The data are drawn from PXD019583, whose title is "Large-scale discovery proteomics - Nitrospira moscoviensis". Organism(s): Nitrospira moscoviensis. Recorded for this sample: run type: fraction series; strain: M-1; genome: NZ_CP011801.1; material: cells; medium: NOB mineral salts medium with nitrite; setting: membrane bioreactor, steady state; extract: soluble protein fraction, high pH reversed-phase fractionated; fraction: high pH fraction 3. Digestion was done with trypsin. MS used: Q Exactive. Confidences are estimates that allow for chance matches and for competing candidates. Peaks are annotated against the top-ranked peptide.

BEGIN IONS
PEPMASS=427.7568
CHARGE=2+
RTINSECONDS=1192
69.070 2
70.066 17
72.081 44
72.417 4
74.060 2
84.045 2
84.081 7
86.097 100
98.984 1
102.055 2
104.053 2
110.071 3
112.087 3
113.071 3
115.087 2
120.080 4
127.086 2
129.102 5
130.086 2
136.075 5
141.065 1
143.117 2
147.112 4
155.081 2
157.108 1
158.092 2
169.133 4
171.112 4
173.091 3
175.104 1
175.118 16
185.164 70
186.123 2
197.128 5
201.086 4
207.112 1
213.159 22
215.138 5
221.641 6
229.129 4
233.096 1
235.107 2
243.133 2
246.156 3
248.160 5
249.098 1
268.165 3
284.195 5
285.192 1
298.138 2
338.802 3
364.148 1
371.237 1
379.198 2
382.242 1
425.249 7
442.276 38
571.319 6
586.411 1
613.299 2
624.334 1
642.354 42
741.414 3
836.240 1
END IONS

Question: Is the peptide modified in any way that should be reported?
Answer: None.

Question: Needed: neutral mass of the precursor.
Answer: Evaluating 2 × (m/z − 1.00728) gives 853.499 Da.

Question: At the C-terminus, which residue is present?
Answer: That is arginine (R).

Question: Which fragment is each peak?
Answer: {"70.066": "imm. P", "72.081": "imm. V", "84.045": "imm. E-H2O", "86.097": "imm. L/I", "102.055": "imm. E", "112.087": "imm. R-NH3", "143.117": "int. VA-CO", "157.108": "y1-H2O", "158.092": "y1-NH3", "169.133": "int. PV-CO", "171.112": "int. VA", "173.091": "int. AE-CO", "175.118": "y1", "185.164": "a2", "197.128": "int. PV", "201.086": "int. AE", "213.159": "b2", "221.641": "y4²⁺", "229.129": "y2-NH3", "246.156": "y2", "268.165": "int. PVA", "284.195": "b3", "298.138": "int. AEP", "425.249": "y4-NH3", "442.276": "y4", "571.319": "y5", "642.354": "y6"}

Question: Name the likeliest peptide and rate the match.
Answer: LVAEPVAR
Reliability: 0.99
Next best: n/a

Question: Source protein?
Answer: Putative Universal stress protein (NITMOv2_1043, A0A0K2G9E5), residues 130 to 137.